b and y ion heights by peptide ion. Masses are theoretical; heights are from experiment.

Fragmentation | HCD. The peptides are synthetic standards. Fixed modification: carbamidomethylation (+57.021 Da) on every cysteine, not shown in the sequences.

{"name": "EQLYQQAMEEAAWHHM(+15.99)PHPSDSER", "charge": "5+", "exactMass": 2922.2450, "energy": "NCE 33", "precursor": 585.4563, "peaks": [[175.119, 25, "y1"], [258.108, 42, "b2"], [345.656, 32, "y6 2+"], [371.193, 43, "b3"], [391.194, 31, "y3"], [414.186, 14, "y7 2+"], [449.195, 6, "y11 3+"], [462.712, 11, "y8 2+"], [511.221, 8, "y12 3+"], [534.256, 29, "b4"], [534.900, 12, "y13 3+"], [536.230, 13, "y9 2+"], [558.579, 25, "y14 3+"], [593.253, 17, "y5"], [601.594, 29, "y15 3+"], [604.759, 30, "y10 2+"], [618.274, 6, "b15 3+"], [644.608, 46, "y16 3+"], [662.314, 18, "b5"], [667.286, 24, "b16 3+"], [673.289, 52, "y11 2+"], [688.288, 45, "y17 3+"], [690.305, 100, "y6"], [711.967, 18, "y18 3+"], [766.328, 13, "y12 2+"], [790.373, 11, "b6"], [801.847, 12, "y13 2+"], [827.364, 11, "y7"], [837.366, 17, "y14 2+"], [861.410, 13, "b7"], [901.887, 11, "y15 2+"], [924.417, 42, "y8"], [966.408, 9, "y16 2+"], [1071.452, 8, "y9"], [1208.511, 6, "y10"]]}

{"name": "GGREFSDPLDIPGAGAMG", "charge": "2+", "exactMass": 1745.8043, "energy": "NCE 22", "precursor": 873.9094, "peaks": [[207.080, 7, "y2"], [271.151, 1, "b3"], [278.117, 1, "y3"], [335.138, 2, "y4"], [400.194, 1, "b4"], [406.175, 2, "y5"], [463.197, 1, "y6"], [537.746, 3, "b10 2+"], [547.262, 2, "b5"], [560.250, 100, "y7"], [594.288, 4, "b11 2+"], [634.294, 2, "b6"], [642.815, 1, "b12 2+"], [671.325, 1, "b13 2+"], [673.334, 8, "y8"], [706.844, 3, "b14 2+"], [735.355, 6, "b15 2+"], [749.321, 21, "b7"], [770.873, 16, "b16 2+"], [788.361, 1, "y9"], [836.393, 6, "b17 2+"], [846.374, 1, "b8"], [901.445, 1, "y10"], [959.458, 5, "b9"], [998.498, 5, "y11"], [1074.485, 30, "b10"], [1113.525, 1, "y12"], [1187.569, 67, "b11"], [1200.557, 1, "y13"], [1284.622, 1, "b12"], [1341.643, 1, "b13"], [1412.680, 4, "b14"], [1469.702, 1, "b15"], [1540.739, 3, "b16"]]}

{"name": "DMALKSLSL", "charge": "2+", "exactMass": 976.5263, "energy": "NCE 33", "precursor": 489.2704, "peaks": [[132.102, 61, "y1"], [219.134, 56, "y2"], [247.075, 100, "b2"], [318.112, 55, "b3"], [431.196, 12, "b4"], [547.345, 55, "y5"], [646.323, 16, "b6"], [660.429, 51, "y6"], [731.466, 74, "y7"]]}

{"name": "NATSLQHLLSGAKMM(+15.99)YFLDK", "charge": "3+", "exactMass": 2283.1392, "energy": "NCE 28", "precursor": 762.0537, "peaks": [[147.113, 47, "y1"], [186.087, 100, "b2"], [262.140, 42, "y2"], [287.135, 24, "b3"], [374.167, 8, "b4"], [375.224, 13, "y3"], [522.292, 24, "y4"], [546.267, 7, "y8 2+"], [653.812, 9, "y11 2+"], [685.356, 13, "y5"], [835.426, 55, "y14 2+"], [899.455, 40, "y15 2+"], [955.997, 33, "y16 2+"], [963.431, 11, "y7"], [999.513, 66, "y17 2+"], [1050.037, 77, "y18 2+"], [1069.524, 20, "b19 2+"], [1306.617, 11, "y11"]]}

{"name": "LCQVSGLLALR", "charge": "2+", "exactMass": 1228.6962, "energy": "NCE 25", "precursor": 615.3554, "peaks": [[175.119, 6, "y1"], [274.122, 66, "b2"], [288.203, 6, "y2"], [359.240, 14, "y3"], [365.235, 1, "y7 2+"], [402.181, 39, "b3"], [472.324, 13, "y4"], [478.798, 7, "y9 2+"], [501.249, 23, "b4"], [558.813, 38, "y10 2+"], [585.408, 5, "y5"], [588.281, 5, "b5"], [642.430, 30, "y6"], [645.302, 1, "b6"], [729.462, 95, "y7"], [758.387, 4, "b7"], [828.530, 54, "y8"], [871.471, 3, "b8"], [942.508, 3, "b9"], [956.589, 100, "y9"], [1055.592, 1, "b10"], [1116.619, 3, "y10"]]}